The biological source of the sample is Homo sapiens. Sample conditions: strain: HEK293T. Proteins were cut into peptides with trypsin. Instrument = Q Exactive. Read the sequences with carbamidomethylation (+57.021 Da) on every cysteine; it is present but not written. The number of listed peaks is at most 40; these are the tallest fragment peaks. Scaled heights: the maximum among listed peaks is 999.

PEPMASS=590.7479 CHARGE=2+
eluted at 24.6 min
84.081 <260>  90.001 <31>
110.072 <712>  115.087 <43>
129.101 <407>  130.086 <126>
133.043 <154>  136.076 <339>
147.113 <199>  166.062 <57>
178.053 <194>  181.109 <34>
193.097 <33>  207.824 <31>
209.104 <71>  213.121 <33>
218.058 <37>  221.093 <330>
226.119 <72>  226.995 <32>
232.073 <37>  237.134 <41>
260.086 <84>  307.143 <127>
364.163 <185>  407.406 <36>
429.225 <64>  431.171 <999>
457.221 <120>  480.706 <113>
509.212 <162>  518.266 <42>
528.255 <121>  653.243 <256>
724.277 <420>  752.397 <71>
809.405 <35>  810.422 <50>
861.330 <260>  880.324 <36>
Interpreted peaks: y1 +K (147.113), y2 +C (307.143), y3 +G (364.163), y5 +CE (653.243), y6 +A (724.277), y7 +H (861.330), y7++ (431.171), y8++ +V (480.706), y9++ +G (509.212), b2 +YG (221.093), b4 +VH (457.221), b5 +A (528.255), y1-H2O (129.101), y1-NH3 (130.086), a2 (193.097), a4 (429.225), internal HA-CO (181.109), internal HA (209.104), internal GC (218.058), internal VH (237.134), imm. K-NH3 (84.081), imm. H (110.072), imm. C(cam) (133.043), imm. Y (136.076)
Proposed peptides:
1. YGVHACEGCK: very high
Modifications: only the fixed ones; Neutral mass: 1179.481 Da; Order not shown by the fragments: C6-E7